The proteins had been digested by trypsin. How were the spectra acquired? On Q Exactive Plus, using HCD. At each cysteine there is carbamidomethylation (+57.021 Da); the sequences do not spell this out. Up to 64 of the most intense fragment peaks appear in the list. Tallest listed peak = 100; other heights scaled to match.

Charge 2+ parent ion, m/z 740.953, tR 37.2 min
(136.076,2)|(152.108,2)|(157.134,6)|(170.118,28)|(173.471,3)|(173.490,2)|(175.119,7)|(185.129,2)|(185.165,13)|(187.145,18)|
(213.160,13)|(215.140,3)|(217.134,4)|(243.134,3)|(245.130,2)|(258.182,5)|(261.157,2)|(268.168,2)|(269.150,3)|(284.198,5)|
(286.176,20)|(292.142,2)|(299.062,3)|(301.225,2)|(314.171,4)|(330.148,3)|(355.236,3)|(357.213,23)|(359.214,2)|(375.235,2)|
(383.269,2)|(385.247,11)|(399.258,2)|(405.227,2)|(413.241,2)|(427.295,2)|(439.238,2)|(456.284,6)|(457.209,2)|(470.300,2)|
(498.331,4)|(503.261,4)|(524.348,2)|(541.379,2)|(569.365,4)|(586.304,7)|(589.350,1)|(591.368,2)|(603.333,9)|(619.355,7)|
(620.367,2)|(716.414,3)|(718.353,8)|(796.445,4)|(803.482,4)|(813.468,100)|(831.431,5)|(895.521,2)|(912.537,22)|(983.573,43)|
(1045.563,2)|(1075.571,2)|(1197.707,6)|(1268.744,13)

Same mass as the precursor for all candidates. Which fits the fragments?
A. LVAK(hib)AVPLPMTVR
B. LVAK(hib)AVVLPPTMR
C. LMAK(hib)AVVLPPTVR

Candidate A. The counts of b and y ions that match are 13 for A, 10 for B and 3 for C.

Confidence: 90%
Marked peaks:
175.12 → y1
185.17 → a2
213.16 → b2
258.18 → int(AK(hib)-CO)
268.17 → int(AVP)
284.20 → b3
286.18 → int(AK(hib))
330.15 → int(PMT)
357.21 → int(AK(hib)A)
375.24 → y3
385.25 → int(VAK(hib))
439.24 → int(PLPM)
456.28 → int(VAK(hib)A)
498.33 → b4
569.37 → b5
586.30 → y5-NH3
603.33 → y5
716.41 → y6
796.45 → y7-NH3
813.47 → y7
912.54 → y8
983.57 → y9
1197.71 → y10
1268.74 → y11